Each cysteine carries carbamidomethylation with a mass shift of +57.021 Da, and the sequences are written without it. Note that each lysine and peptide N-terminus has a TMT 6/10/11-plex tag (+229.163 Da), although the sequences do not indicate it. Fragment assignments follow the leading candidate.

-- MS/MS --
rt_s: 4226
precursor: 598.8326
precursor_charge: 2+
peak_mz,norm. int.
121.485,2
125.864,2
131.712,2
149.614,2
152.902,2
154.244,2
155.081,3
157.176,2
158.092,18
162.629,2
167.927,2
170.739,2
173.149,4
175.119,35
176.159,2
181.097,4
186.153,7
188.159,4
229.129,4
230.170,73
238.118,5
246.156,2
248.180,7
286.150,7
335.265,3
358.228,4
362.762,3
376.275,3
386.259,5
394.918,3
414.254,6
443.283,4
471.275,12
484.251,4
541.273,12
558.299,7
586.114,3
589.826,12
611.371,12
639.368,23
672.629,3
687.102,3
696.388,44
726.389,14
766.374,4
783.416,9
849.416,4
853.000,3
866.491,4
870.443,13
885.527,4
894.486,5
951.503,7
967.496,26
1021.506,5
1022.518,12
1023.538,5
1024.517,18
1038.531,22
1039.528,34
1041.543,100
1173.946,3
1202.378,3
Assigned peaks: 230.170: whole tag | 696.388: b6 | 175.119: y1 | 639.368: b5 | 158.092: y1-NH3 | 726.389: y8 | 870.443: y10 | 541.273: y6-NH3 | 611.371: a5 | 471.275: b3 | 589.826: precursor-H2O²⁺ | 783.416: y9 | 558.299: y6 | 951.503: b9 | 286.150: y3-NH3 | 414.254: b2 | 894.486: b8 | 386.259: a2 | 484.251: y5-NH3 | 443.283: a3 | 866.491: a8 | 229.129: y2-NH3 | 246.156: y2
Peptide call: PSGPAGPTGAR
How sure: very high
Elemental formula: C48[13C]4H86N15[15N]O16
Theoretical neutral mass: 1195.6512 Da
Mass error: -0.5 ppm
Matched intensity: 50%
Bonds covered: 8 of 10
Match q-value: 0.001
Protein: Collagen alpha-1(I) chain (COL1A1, P02452)
Position in protein: 786-796
Cleavage: one end was not made by the enzyme

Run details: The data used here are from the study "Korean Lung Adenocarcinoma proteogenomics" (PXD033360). Organism: Homo sapiens. Sample conditions: material: lung tissue; clinical group: never-smoker lung adenocarcinoma without EGFR or ALK alteration; extract: tryptic peptides, high-pH reversed-phase fraction, global proteome; fraction: 6. Digestion protease: trypsin. Fragmentation: HCD; instrument: Q Exactive.